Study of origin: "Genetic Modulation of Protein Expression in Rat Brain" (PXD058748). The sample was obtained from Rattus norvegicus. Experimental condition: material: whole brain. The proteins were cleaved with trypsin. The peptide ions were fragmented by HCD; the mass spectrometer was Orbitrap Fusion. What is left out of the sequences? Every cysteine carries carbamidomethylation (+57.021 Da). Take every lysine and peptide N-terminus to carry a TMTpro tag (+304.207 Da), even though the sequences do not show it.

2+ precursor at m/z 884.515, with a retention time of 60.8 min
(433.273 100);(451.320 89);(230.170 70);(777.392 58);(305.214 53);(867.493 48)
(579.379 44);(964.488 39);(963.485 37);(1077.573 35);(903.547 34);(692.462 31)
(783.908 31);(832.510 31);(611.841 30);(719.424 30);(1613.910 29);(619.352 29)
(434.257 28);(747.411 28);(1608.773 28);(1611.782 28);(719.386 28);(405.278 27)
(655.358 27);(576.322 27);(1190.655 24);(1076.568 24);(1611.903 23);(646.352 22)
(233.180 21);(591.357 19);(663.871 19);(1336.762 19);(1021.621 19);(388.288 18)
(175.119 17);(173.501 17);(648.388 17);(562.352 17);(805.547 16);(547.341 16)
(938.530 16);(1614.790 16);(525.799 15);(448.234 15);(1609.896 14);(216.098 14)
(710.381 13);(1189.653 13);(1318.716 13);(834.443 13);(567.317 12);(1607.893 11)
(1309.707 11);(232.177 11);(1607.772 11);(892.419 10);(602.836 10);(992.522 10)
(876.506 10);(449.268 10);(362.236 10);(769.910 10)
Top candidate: QWQSELLQK [99%]
Formula: C68[13C]14H132N16[15N]4O22; Matched intensity: 37%; Bonds covered: 8 of 8; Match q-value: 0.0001; Protein: Potassium channel tetramerization domain containing 8 (Kctd8, A0ABK0LAW4); Protein positions: 475-483; Protein's organism: Rattus norvegicus; Precursor neutral mass: 1767.015 Da
Fragment ions: y(1) at 451.32 | y(2) at 579.38 | y(3) at 692.46 | y(4) at 805.55 | y(6) at 1021.62 | b(1) at 433.27 | b(2) at 619.35 | b(3) at 747.41 | b(4) at 834.44 | b(5) at 963.49 | b(6) at 1076.57 | b(7) at 1189.65 | y(2)-NH3 at 562.35 | a(1) at 405.28 | a(2) at 591.36 | cleaved tag at 305.21 | b(5) M+1 at 964.49